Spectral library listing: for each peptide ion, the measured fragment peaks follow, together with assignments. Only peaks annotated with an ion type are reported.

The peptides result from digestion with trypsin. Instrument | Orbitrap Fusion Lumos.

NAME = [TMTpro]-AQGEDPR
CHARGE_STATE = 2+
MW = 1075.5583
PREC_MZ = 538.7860
m/z	rel_int	Annotation
175.119	10.9	y(1)
255.146	9.1	y(2)-NH3
272.172	100.0	y(2)
376.252	6.6	b(1)
504.308	4.5	b(2)
805.402	41.7	b(5)
Match confidence: 0.85